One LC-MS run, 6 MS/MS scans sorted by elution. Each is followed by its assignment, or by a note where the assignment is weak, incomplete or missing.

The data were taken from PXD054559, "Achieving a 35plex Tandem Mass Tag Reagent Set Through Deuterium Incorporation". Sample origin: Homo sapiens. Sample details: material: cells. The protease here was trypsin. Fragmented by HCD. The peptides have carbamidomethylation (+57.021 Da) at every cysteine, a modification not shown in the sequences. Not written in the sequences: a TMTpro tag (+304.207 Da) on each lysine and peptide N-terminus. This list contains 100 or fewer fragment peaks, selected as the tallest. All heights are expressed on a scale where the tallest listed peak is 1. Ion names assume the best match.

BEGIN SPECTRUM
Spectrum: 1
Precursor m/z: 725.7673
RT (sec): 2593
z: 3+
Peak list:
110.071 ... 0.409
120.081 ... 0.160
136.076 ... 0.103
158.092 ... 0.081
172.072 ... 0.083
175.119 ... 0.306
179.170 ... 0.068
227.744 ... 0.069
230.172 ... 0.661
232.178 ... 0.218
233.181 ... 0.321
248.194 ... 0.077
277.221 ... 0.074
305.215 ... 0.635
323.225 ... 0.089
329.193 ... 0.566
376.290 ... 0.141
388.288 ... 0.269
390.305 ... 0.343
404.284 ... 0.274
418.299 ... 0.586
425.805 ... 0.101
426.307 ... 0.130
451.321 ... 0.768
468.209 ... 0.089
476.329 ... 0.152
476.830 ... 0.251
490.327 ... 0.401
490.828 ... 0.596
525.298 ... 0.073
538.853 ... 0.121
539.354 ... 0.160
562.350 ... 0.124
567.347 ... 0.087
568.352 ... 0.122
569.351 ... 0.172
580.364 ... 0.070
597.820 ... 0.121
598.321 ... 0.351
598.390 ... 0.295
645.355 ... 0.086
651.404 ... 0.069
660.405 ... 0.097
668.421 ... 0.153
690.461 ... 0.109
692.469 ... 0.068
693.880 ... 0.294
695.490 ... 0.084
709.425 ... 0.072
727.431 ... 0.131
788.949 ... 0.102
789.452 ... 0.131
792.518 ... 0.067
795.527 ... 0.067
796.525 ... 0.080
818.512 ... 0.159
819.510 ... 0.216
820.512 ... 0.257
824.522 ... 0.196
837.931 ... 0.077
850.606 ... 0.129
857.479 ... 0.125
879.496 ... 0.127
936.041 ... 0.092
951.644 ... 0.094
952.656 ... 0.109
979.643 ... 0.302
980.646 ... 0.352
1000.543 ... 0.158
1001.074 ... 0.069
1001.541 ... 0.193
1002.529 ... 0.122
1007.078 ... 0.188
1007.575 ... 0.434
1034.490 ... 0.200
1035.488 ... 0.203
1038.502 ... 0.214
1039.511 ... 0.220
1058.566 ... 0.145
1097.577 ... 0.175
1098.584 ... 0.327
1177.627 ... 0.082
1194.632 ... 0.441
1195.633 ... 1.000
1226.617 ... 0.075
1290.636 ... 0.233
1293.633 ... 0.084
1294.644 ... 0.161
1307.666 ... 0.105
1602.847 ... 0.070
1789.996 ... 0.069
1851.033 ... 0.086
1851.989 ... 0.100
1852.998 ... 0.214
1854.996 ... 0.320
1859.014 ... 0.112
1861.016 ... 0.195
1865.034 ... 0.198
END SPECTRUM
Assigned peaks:
451.321 y1+ +K
598.390 y2+ +F
727.431 y3+ +E
1097.577 y7+
1194.632 y8+ +P
597.820 y8++
418.299 b1+ +I
850.606 b2+ +K
425.805 b2++
979.643 b3+ +E
490.327 b3++
538.853 b4++ +P
709.425 y3-H2O+
390.305 a1+
951.644 a3+
468.209 PPGSE internal
120.081 imm F
305.215 tag ion
426.307 b2++ M+1
490.828 b3++ M+1
539.354 b4++ M+1
598.321 y8++ M+1
980.646 b3+ M+1
1098.584 y7+ M+1
1195.633 y8+ M+1
Possible sequences:
1) IKEPPGSEEFK picked at isotope +2 (0.99)

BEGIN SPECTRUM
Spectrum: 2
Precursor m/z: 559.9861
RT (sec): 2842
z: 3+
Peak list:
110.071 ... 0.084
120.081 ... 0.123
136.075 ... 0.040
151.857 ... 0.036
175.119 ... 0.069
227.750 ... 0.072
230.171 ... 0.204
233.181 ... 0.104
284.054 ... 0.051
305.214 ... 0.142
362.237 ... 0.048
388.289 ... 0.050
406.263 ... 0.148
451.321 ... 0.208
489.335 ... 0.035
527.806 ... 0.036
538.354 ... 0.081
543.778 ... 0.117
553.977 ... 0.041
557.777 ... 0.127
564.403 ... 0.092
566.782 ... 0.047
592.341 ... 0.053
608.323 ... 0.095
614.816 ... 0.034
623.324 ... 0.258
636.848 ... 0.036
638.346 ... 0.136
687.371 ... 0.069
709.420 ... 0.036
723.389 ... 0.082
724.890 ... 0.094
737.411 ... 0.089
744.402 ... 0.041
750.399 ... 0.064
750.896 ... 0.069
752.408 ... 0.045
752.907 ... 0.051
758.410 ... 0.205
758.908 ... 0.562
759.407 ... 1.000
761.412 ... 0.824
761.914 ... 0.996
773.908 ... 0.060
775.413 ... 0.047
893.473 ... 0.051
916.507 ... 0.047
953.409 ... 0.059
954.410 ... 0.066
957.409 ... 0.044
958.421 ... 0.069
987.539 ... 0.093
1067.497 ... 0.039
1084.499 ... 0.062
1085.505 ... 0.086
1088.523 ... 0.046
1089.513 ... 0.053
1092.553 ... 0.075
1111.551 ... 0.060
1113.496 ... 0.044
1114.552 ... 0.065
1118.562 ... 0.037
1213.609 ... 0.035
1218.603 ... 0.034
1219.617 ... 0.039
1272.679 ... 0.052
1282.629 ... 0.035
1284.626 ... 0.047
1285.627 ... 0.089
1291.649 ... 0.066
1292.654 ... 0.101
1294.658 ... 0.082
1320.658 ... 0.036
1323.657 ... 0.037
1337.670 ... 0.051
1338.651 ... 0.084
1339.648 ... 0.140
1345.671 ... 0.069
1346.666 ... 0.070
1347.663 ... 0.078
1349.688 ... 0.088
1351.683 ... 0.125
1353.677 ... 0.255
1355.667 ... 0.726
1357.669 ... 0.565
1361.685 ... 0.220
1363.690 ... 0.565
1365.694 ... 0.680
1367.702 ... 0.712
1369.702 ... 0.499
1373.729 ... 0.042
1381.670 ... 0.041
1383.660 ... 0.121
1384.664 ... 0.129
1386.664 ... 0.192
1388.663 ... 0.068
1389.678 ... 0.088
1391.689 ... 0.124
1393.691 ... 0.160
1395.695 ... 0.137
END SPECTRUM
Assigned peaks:
451.321 y1+ +K
564.403 y2+ +I
916.507 y5+ +SNE[Cation:Na]
987.539 y6+ +A
1272.679 y8+ +WV
636.848 y8++
406.263 b1+ +T
592.341 b2+ +W
1114.552 b7+
553.977 parent-H2O+++
305.214 tag ion
Possible sequences:
1) TWVASNEIK + a sodium ion in place of a proton (+21.982 Da) (site open) (0.40)

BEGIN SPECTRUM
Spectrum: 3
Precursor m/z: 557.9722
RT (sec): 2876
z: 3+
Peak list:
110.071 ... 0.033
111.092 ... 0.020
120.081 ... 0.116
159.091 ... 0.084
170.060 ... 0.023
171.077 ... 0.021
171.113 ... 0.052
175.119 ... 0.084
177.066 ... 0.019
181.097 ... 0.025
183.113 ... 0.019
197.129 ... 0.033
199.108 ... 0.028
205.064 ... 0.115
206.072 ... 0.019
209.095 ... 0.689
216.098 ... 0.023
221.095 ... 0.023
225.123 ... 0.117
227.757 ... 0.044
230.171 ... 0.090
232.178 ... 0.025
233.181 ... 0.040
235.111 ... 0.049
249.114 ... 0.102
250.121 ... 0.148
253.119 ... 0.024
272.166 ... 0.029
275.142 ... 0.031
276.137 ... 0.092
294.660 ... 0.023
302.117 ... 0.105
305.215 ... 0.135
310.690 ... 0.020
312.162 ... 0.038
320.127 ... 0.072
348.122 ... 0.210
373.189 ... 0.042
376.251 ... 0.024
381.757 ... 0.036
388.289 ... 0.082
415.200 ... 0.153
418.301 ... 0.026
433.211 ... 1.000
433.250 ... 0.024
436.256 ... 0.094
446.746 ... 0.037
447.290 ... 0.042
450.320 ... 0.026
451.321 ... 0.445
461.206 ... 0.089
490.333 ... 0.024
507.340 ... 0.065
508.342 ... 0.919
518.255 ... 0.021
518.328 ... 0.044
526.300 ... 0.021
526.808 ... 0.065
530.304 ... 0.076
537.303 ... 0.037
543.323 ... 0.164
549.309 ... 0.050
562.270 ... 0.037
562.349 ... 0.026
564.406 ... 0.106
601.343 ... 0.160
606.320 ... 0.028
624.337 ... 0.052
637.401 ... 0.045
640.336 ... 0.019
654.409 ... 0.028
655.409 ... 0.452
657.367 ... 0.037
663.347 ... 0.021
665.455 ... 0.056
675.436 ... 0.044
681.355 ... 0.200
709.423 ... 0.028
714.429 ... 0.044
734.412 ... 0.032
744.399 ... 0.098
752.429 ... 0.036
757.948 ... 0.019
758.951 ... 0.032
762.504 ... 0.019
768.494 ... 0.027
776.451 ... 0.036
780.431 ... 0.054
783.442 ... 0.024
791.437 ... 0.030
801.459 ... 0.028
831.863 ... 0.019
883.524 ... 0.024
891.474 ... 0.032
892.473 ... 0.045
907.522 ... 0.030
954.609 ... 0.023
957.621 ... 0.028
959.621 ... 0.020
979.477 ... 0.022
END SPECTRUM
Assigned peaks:
451.321 y1+ +K
637.401 y2+ +W
752.429 y3+ +D
446.746 y5++ +T[Dehydrated]G
436.256 b1+ +M
537.303 b2+ +T
624.337 b3+ +S
681.355 b4+ +G
780.431 b5+ +V
310.690 y2-NH3++
734.412 y3-H2O+
791.437 y4-H2O+
606.320 b3-H2O+
663.347 b4-H2O+
159.091 imm W
305.215 tag ion
Possible sequences:
1) MTSGVT[Dehydrated]GDWK (0.30)
2) MTSGVTGD[Dehydrated]WK (0.10)
Same sequence; the site is what is uncertain.

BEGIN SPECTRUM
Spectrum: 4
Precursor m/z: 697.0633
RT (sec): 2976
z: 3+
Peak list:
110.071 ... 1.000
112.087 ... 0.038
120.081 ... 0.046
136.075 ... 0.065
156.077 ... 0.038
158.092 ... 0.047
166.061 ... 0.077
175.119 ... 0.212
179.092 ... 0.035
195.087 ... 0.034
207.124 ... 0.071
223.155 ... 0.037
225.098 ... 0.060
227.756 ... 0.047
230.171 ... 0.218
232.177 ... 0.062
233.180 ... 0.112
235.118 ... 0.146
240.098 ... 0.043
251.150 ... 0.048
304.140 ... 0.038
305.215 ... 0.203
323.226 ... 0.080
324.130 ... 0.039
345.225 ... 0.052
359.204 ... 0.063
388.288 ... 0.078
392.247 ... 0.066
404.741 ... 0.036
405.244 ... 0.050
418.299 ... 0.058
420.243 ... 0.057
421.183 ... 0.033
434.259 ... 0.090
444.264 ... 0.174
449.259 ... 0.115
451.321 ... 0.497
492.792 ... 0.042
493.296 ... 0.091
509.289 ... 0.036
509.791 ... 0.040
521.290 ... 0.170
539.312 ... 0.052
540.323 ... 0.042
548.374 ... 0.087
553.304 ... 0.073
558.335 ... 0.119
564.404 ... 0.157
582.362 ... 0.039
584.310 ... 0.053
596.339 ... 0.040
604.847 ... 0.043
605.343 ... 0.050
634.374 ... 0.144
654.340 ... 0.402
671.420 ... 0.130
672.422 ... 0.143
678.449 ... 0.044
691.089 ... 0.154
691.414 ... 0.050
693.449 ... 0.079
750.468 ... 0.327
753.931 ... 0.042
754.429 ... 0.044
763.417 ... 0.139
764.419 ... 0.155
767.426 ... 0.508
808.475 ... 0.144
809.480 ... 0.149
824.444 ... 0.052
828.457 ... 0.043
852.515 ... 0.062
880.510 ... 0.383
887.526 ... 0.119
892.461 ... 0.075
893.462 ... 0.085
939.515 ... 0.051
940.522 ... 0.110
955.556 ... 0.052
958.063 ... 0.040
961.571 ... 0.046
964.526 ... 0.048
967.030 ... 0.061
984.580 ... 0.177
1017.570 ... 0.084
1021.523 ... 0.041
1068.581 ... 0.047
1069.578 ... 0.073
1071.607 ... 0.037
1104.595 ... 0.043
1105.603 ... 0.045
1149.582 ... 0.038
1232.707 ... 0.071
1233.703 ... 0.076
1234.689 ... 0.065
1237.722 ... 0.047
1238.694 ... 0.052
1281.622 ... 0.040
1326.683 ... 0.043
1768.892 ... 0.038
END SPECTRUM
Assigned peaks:
451.321 y1+ +K
564.404 y2+ +L
693.449 y3+ +E
750.468 y4+ +G
887.526 y5+ +H
444.264 y5++
984.580 y6+ +P
492.792 y6++
1071.607 y7+ +S
604.847 y8++ +H
392.247 b1+ +S
539.312 b2+ +F
654.340 b3+ +D
767.426 b4+ +L
880.510 b5+ +I
1017.570 b6+ +H
509.289 b6++
1104.595 b7+ +S
852.515 a5+
195.087 HG internal
207.124 PH-CO internal
223.155 IH-CO internal
225.098 HS internal
235.118 PH internal
251.150 IH internal
324.130 HGE internal
421.183 PHGE internal
110.071 imm H
120.081 imm F
305.215 tag ion
493.296 y6++ M+1
509.791 b6++ M+1
605.343 y8++ M+1
1105.603 b7+ M+1
Possible sequences:
1) SFDLIHSPHGELK picked at isotope +1 (0.99)

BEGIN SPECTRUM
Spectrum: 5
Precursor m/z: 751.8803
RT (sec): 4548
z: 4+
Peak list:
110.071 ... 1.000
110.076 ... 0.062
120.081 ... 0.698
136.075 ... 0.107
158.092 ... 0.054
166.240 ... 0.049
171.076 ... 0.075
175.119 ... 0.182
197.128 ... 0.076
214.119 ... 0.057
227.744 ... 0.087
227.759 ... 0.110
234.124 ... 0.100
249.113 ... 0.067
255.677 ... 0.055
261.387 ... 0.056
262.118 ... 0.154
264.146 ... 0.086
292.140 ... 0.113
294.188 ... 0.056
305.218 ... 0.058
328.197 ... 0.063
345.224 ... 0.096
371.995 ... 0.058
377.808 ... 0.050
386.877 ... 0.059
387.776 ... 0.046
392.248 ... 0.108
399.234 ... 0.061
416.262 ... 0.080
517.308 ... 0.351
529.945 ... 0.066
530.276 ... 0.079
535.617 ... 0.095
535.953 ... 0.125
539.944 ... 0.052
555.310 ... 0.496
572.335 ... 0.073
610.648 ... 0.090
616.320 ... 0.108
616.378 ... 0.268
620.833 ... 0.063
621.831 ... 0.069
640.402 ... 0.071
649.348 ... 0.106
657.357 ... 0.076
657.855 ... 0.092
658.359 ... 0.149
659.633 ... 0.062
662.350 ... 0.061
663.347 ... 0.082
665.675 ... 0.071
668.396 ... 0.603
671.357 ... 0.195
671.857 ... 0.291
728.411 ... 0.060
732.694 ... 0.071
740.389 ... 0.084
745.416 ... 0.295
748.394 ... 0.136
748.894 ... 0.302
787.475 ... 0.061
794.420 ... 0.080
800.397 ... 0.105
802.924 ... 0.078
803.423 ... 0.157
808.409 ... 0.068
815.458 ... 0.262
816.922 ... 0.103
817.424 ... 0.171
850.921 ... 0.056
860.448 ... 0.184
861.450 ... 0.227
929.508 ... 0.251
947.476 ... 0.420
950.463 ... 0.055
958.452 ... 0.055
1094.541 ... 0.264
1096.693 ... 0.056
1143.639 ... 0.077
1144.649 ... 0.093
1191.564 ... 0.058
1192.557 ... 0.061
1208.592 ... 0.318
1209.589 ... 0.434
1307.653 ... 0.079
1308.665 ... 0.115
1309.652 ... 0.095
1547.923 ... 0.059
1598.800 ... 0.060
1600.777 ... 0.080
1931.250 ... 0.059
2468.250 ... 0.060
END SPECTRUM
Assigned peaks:
175.119 y1+ +R
345.224 y3+ +GL
416.262 y4+ +A
517.308 y5+ +T
616.378 y6+ +V
745.416 y7+ +E
860.448 y8+ +D
947.476 y9+ +S
1094.541 y10+ +F
1208.592 y11+ +N
1307.653 y12+ +V
1598.800 y15+ +PGH
392.248 b1+ +S
555.310 b2+ +Y
668.396 b3+ +L
815.458 b4+ +F
929.508 b5+ +N
158.092 y1-NH3+
328.197 y3-NH3+
399.234 y4-NH3+
1191.564 y11-NH3+
640.402 a3+
214.119 VN internal
234.124 FN-CO internal
262.118 FN internal
292.140 PGH internal
110.071 imm H
120.081 imm F
136.075 imm Y
861.450 y8+ M+1
1209.589 y11+ M+1
1308.665 y12+ M+1
Possible sequences:
1) SYLFNIM[Oxidation]DTPGHVNFSDEVTAGLR picked at isotope +1 (0.90)
2) SYLFNIMDTP[Oxidation]GHVNFSDEVTAGLR picked at isotope +1 (0.10)
Same sequence; the site is what is uncertain.

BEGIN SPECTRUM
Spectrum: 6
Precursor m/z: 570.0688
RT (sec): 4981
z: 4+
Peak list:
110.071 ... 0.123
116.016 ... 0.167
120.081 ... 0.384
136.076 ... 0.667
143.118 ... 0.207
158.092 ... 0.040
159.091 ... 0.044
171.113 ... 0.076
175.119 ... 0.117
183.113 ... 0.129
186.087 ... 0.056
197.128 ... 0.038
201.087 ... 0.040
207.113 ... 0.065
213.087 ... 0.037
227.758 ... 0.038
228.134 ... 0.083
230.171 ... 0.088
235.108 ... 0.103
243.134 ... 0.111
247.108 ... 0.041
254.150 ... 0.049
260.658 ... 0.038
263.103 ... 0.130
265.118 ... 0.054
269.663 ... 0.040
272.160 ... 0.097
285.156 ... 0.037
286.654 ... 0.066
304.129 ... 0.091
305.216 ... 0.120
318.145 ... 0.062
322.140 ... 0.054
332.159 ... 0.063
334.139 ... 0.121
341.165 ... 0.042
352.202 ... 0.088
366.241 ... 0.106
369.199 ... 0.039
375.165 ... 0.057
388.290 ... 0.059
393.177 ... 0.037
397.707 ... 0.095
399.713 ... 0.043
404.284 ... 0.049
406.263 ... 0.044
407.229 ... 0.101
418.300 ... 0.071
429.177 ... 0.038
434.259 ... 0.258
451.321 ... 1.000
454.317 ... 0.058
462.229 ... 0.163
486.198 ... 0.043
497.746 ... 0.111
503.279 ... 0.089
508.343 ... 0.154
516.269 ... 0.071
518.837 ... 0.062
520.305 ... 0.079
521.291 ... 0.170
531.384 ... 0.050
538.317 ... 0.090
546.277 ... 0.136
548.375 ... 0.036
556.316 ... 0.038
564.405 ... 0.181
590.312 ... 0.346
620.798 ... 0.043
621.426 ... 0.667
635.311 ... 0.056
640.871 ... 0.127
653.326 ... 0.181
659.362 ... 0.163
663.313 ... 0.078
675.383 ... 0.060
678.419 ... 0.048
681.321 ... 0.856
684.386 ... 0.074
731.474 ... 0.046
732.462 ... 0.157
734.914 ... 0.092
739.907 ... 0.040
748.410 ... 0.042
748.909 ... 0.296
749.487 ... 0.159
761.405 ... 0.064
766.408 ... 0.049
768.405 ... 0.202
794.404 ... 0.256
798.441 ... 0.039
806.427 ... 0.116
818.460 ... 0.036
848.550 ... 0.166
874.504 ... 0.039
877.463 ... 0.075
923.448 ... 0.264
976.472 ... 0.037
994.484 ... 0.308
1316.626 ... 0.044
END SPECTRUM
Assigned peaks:
451.321 y1+ +K
564.405 y2+ +L
621.426 y3+ +G
749.487 y4+ +Q
848.550 y5+ +V
434.259 b1+ +E
521.291 b2+ +S
681.321 b3+ +C
794.404 b4+ +L
923.448 b5+ +E
994.484 b6+ +A
731.474 y4-H2O+
732.462 y4-NH3+
503.279 b2-H2O+
663.313 b3-H2O+
976.472 b6-H2O+
406.263 a1+
653.326 a3+
766.408 a4+
143.118 GI-CO internal
158.092 QG-CO internal
171.113 GI internal
186.087 QG internal
201.087 EA internal
207.113 AY-CO internal
228.134 VQ internal
235.108 AY internal
243.134 LE internal
247.108 YT-H2O internal
254.150 TGI-H2O internal
265.118 YT internal
272.160 TGI internal
285.156 VQG internal
304.129 YTG-H2O internal
322.140 YTG internal
393.177 AYTG internal
136.076 imm Y
305.216 tag ion
Possible sequences:
1) ESCLEAYTGIVQGLK picked at isotope +1 (0.99)